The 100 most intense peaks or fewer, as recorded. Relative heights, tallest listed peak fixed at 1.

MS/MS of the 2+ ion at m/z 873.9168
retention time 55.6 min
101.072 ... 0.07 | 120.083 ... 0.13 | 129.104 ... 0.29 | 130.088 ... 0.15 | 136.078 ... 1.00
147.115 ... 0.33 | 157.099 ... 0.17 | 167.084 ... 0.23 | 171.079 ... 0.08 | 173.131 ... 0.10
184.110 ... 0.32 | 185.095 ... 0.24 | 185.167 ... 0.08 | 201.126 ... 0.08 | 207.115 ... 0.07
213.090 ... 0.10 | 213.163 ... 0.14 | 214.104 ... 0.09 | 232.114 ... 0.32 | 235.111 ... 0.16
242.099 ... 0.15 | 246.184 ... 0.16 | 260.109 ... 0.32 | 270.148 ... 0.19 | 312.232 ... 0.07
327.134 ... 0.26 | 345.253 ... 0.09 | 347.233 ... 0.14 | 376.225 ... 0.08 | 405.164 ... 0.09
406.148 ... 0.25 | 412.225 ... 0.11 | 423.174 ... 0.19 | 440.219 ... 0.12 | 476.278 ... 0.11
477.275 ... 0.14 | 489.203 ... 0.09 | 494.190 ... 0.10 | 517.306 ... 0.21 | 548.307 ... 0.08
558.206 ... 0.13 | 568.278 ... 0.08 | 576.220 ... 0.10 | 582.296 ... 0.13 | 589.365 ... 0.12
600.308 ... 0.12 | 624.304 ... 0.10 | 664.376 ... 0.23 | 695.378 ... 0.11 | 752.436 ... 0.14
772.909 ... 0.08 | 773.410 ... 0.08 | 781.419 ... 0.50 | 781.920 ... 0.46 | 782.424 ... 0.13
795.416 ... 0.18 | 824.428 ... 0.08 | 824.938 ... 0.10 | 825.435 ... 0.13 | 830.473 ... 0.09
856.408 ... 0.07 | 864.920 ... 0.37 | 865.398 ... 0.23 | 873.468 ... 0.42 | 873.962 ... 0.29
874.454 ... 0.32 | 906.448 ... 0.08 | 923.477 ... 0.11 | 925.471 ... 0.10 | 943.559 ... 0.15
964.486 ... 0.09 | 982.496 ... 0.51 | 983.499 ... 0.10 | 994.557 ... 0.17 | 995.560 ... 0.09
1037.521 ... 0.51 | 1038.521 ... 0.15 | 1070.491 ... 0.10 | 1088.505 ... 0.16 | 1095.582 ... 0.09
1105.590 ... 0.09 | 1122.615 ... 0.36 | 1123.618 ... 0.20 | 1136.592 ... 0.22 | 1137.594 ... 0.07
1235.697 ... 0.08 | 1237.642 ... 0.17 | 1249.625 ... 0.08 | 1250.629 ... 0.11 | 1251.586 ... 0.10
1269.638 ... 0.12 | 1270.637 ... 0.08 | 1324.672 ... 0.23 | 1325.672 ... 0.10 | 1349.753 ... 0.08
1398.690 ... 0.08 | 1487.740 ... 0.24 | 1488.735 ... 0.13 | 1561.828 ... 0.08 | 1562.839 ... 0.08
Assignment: QMYSTVNQMFGDVVK [high, 90%]
Modifications: none | Matched intensity: 38% | Bond coverage: 12 of 14 | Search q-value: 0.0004 | Taxon: Carnobacterium maltaromaticum
Peak annotations:
101.072 → a1
120.083 → F immonium
129.104 → y1-H2O
130.088 → y1-NH3
136.078 → Y immonium
147.115 → y1
232.114 → a2
242.099 → b2-H2O
246.184 → y2
260.109 → b2
345.253 → y3
405.164 → b3-H2O
406.148 → b3-NH3
423.174 → b3
517.306 → y5
664.376 → y6
795.416 → y7
864.920 → parent-H2O²⁺
906.448 → y8-NH3
923.477 → y8
1037.521 → y9
1038.521 → y9+i
1136.592 → y10
1137.594 → y10+i
1237.642 → y11
1324.672 → y12
1325.672 → y12+i
1487.740 → y13
1488.735 → y13+i
Looks chimeric with: EDGGKLPEFDYTSSLGTEFATAASK, 3+, precursor 874.42. Ions: y4 376.225, y5 477.275, y6 548.307, b6 600.308, y7 695.378, y8 824.428, y9 925.471, y10 982.496, b10 1088.505, y11 1095.582

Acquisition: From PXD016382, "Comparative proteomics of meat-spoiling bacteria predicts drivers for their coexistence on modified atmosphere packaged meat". Peptides were produced with trypsin as the protease. Data were collected with HCD fragmentation on Q Exactive HF-X.